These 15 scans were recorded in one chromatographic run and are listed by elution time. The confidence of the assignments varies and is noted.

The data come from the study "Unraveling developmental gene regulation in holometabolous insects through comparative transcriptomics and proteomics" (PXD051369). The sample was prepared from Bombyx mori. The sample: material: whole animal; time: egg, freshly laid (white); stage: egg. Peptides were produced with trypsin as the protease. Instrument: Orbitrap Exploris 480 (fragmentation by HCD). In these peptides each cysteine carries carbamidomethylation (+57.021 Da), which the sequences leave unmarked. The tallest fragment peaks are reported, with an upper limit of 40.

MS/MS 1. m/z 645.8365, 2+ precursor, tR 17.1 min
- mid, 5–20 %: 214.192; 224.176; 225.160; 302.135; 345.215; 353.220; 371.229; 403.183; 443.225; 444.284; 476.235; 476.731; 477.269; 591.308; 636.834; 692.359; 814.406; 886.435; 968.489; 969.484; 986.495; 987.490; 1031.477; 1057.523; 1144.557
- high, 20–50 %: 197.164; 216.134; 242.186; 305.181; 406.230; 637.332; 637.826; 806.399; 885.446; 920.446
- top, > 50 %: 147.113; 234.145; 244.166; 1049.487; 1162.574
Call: KLENNTNATASK, very high, 99%
Organism: Bombyx mori
Ion assignments:
- y1, 147.113
- a2, 214.192
- y2-18, 216.134
- b2-18, 224.176
- b2-17, 225.160
- y2, 234.145
- b2, 242.186
- y3, 305.181
- b3-18, 353.220
- b3, 371.229
- y4, 406.230
- b8(2+), 443.225
- y5, 477.269
- y6, 591.308
- precursor-18(2+), 636.834
- precursor-17(2+), 637.332
- y7, 692.359
- y8, 806.399
- b7, 814.406
- b8, 885.446
- y9, 920.446
- b9-18, 968.489
- b9-18 13C, 969.484
- b9, 986.495
- b9 13C, 987.490
- y10-18, 1031.477
- y10, 1049.487
- b10, 1057.523
- b11, 1144.557
- y11, 1162.574

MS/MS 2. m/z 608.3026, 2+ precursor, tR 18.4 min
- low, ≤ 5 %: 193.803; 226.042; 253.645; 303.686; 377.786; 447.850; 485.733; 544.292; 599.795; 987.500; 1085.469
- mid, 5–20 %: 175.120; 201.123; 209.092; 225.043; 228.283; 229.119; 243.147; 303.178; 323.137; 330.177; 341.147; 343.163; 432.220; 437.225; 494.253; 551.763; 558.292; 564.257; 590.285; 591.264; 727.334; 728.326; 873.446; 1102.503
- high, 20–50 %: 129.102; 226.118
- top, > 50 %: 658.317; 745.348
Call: IDNKSPEEQR, very high, 99%
Organism: Bombyx mori
Ion assignments:
- y1, 175.120
- a2, 201.123
- b2, 229.119
- internal-NK, 243.147
- y2, 303.178
- internal-NKS, 330.177
- b3, 343.163
- y3, 432.220
- y7(2+), 437.225
- y8-17(2+), 485.733
- y8(2+), 494.253
- y9(2+), 551.763
- b5, 558.292
- precursor-17(2+), 599.795
- y5, 658.317
- y6-18, 727.334
- y6-17, 728.326
- y6, 745.348
- y7, 873.446
- y8, 987.500
- y9, 1102.503

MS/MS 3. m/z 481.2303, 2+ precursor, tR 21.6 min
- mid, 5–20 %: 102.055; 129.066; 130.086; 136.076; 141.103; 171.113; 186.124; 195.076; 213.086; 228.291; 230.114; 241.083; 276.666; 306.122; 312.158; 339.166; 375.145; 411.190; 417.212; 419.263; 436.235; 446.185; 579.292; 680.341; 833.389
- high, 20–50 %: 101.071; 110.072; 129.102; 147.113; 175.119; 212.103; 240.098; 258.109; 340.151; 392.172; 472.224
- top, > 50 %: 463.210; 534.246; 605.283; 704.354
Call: QEVAAAGCR, very high, 99%
Ion assignments:
- a1, 101.071
- imm. E, 102.055
- internal-AG, 129.066
- internal-VA, 171.113
- y1, 175.119
- a2, 230.114
- b2-18, 240.098
- b2-17, 241.083
- b2, 258.109
- b3-18, 339.166
- b3-17, 340.151
- y3-17, 375.145
- y3, 392.172
- b4-17, 411.190
- y4-17, 446.185
- y4, 463.210
- precursor-18(2+), 472.224
- y5, 534.246
- y6, 605.283
- y7, 704.354
- y8, 833.389

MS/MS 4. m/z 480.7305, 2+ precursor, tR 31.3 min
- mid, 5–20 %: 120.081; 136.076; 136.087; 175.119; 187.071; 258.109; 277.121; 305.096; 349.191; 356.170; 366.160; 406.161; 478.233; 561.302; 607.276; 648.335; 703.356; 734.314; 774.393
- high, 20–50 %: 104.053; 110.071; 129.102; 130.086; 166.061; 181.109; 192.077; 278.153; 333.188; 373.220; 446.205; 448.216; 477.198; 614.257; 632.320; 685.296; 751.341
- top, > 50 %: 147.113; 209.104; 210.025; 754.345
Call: ADAACVPTR, high, 90%
Ion assignments:
- y1, 175.119
- b2, 187.071
- b3, 258.109
- y3, 373.220
- y5, 632.320
- b7, 685.296
- y6, 703.356
- y7, 774.393
Apparently also in the isolation window: AHFEEAMK, 2+, precursor 481.72. Ions: y1 147.113, b2 209.104, y2 278.153, y3 349.191, b3 356.170, y4 478.233, y5 607.276, b5 614.257, y6 754.345

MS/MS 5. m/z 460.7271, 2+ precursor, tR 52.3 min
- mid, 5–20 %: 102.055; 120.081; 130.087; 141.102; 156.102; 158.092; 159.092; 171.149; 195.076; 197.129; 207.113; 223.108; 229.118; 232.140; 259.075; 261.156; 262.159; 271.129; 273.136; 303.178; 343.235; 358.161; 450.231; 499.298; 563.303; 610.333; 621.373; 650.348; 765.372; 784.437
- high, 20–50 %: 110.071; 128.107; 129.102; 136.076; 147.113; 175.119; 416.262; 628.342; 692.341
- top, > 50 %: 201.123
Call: DIEM[+15.9949]LAGR, very high, 99%
Organism: Bombyx mori
Ion assignments:
- imm. E, 102.055
- y1-17, 158.092
- y1, 175.119
- a2, 201.123
- b2, 229.118
- y2, 232.140
- y3, 303.178
- b3, 358.161
- y4, 416.262
- y5-64, 499.298
- y5, 563.303
- y6-64, 628.342
- y6, 692.341

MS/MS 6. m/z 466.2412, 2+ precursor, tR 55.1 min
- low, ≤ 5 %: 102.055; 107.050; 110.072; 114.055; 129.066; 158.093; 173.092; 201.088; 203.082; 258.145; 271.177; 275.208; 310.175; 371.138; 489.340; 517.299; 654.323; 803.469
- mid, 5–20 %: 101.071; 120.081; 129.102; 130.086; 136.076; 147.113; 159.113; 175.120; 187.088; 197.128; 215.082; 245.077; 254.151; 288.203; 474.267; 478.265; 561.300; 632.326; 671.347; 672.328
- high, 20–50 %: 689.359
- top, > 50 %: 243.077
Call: [+42.0106]-ASVDELQK, high, 90%
Ion assignments:
- imm. Q, 101.071
- imm. E, 102.055
- b1, 114.055
- y1-18, 129.102
- y1-17, 130.086
- y1, 147.113
- a2, 173.092
- b2, 201.088
- y2-17, 258.145
- y4, 517.299
- y5, 632.326

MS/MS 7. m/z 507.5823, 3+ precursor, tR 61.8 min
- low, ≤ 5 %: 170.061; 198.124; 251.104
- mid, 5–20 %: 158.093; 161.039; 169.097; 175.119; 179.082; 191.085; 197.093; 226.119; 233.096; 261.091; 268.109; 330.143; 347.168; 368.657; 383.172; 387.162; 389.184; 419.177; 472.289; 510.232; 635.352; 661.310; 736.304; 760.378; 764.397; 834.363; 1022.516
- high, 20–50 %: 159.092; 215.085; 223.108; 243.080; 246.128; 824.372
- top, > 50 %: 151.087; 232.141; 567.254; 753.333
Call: CIPQYVVGHYER, high, 90%
Organism: Bombyx mori
Ion assignments:
- y1-17, 158.093
- y1, 175.119
- a2, 246.128
- y5, 661.310
- y6, 760.378
- y8, 1022.516

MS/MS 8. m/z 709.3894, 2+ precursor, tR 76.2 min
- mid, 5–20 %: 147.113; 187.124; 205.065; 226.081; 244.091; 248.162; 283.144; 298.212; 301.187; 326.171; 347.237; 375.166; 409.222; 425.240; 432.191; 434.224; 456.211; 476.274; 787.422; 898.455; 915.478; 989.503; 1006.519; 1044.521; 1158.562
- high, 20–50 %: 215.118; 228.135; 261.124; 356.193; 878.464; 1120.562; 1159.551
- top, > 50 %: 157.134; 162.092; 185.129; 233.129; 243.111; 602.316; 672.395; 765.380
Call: AIINQIYPASAEK, very high, 99%
Organism: Bombyx mori
Ion assignments:
- y1, 147.113
- a2, 157.134
- b2, 185.129
- b3, 298.212
- internal-INQ, 356.193
- y4, 434.224
- internal-PASAE, 456.211
- y6, 602.316
- y7, 765.380
- y8, 878.464
- y9-17, 989.503
- y9, 1006.519
- y10, 1120.562

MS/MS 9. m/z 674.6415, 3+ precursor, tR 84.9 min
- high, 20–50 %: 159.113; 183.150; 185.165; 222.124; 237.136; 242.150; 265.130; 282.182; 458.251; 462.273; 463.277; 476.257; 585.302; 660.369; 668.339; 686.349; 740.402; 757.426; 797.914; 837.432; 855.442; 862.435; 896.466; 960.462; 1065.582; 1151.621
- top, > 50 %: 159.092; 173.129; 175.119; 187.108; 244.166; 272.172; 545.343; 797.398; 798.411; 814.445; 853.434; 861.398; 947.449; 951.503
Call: GLSCVSTSPGESCELWPR, low, 60%
Ion assignments:
- imm. W, 159.092
- y1, 175.119
- y2, 272.172
- y3, 458.251
- y7, 947.449

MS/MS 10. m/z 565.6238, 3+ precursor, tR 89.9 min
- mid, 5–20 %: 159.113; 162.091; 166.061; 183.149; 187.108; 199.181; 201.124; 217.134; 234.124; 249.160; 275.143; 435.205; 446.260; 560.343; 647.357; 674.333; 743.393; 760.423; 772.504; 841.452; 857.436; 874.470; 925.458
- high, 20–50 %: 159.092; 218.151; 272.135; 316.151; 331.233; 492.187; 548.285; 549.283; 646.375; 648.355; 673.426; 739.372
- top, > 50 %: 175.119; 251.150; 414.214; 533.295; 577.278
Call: IHYYPFNNLSDLAK, very high, 99%
Organism: Bombyx mori
Ion assignments:
- y2-17, 201.124
- y2, 218.151
- b2, 251.150
- internal-LSD, 316.151
- y3, 331.233
- b3, 414.214
- y4, 446.260
- y5, 533.295
- a4, 549.283
- b4, 577.278
- y6, 646.375
- b5, 674.333
- b12(2+), 739.372
- y7-17, 743.393
- y7, 760.423
- y8-17, 857.436
- y8, 874.470

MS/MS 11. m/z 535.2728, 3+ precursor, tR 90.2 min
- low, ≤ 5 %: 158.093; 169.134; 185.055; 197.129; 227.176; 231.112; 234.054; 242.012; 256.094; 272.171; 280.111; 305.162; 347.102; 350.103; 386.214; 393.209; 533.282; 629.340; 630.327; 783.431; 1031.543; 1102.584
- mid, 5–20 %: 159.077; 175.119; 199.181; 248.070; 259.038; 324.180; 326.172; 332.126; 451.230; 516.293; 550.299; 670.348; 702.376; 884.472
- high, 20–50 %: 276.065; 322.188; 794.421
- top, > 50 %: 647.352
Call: IIDCAFTLHFNPR, high, 90%
Organism: Bombyx mori
Ion assignments:
- y1-17, 158.093
- y1, 175.119
- a2, 199.181
- b2, 227.176
- y2, 272.171
- y3, 386.214
- y4, 533.282
- y5, 670.348
- y6, 783.431
- y7, 884.472
- y8, 1031.543
- y9, 1102.584
Apparently also in the isolation window: DCFPVEFR, 2+, precursor 535.24. Ions: b2 276.065, y2 322.188, y3 451.230, y4 550.299, y5 647.352, y6 794.421

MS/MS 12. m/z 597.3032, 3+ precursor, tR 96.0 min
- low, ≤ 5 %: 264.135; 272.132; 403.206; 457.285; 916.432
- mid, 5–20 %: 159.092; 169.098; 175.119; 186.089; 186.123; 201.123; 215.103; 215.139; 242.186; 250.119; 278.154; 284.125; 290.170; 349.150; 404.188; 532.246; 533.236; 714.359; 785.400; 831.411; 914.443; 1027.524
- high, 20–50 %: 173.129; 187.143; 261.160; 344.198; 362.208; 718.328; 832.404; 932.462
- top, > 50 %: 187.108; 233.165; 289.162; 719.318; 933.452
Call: DVSLANYIEAHEAVMK, high, 90%
Organism: Bombyx mori
Ion assignments:
- a2, 187.108
- b2, 215.103
- y2, 278.154
- b3-18, 284.125
- y6, 714.359
- y7, 785.400
- y8, 914.443
- y9, 1027.524
Apparently also in the isolation window: FITLWENNR, 2+, precursor 596.81. Ions: y1 175.119, b2 261.160, y2 289.162, b3 362.208, y3 403.206, y4 532.246, y5 718.328, y6 831.411, y7 932.462

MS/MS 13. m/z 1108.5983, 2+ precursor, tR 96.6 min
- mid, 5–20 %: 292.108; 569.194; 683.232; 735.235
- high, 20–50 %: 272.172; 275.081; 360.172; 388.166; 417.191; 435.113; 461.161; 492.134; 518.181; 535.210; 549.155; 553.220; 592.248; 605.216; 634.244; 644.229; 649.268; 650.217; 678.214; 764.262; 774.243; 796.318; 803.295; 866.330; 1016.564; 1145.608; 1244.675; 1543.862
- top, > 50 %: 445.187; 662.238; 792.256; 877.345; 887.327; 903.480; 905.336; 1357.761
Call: LLSACGASVLVELPAASPAHPR, high, 90%
Organism: Bombyx mori
Ion assignments:
- y2, 272.172
- y9, 903.480
- y10, 1016.564
- y11, 1145.608
- y12, 1244.675
- y13, 1357.761
- y15, 1543.862

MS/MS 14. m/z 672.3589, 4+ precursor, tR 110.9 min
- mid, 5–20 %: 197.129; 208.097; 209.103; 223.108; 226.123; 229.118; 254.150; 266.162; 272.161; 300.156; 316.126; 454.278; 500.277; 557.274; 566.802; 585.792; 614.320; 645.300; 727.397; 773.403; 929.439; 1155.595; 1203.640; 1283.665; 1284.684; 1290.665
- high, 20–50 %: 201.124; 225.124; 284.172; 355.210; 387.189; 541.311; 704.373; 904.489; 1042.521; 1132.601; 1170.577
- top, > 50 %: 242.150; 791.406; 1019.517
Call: LQWELNKEEILSAIDISYSVAHK, very high, 99%
Organism: Bombyx mori
Ion assignments:
- internal-LS, 201.124
- internal-AH, 209.103
- b2-17, 225.124
- internal-ID, 229.118
- b2, 242.150
- internal-LSA-18, 254.150
- y2-18, 266.162
- internal-LSA, 272.161
- y2, 284.172
- internal-AID, 300.156
- y3, 355.210
- internal-KEE, 387.189
- y4, 454.278
- y5, 541.311
- b4, 557.274
- y10(2+), 566.802
- b9(2+), 585.792
- y6, 704.373
- y7, 791.406
- y8, 904.489
- y9, 1019.517
- y10, 1132.601
- b9, 1170.577
- y11, 1203.640
- b10, 1283.665
- y12, 1290.665

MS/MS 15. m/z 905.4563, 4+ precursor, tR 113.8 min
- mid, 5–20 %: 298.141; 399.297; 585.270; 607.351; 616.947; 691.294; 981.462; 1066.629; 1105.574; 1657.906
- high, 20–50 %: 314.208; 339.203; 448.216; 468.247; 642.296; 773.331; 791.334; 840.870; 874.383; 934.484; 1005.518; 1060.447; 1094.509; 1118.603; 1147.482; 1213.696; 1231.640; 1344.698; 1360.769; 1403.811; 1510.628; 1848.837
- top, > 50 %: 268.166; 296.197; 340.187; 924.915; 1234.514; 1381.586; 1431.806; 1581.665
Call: LSLIASIRPDFFAPELPAVAEFSSGETMGHSADR, very high, 99%
Organism: Bombyx mori
Ion assignments:
- internal-PAV, 268.166
- b3-18, 296.197
- internal-APE, 298.141
- b3, 314.208
- internal-PAVA, 339.203
- internal-PEL, 340.187
- y4, 448.216
- internal-PAVAE, 468.247
- y5, 585.270
- b11(2+), 607.351
- y18(3+), 616.947
- y6, 642.296
- y13(2+), 691.294
- y7, 773.331
- y15(2+), 791.334
- y16(2+), 840.870
- y8, 874.383
- y18(2+), 924.915
- y19(2+), 981.462
- y10, 1060.447
- b10, 1066.629
- y21(2+), 1094.509
- y11, 1147.482
- b11, 1213.696
- y12, 1234.514
- b12, 1360.769
- y13, 1381.586
- a13, 1403.811
- b13, 1431.806
- y14, 1510.628
- y15, 1581.665
- b15, 1657.906
- y18, 1848.837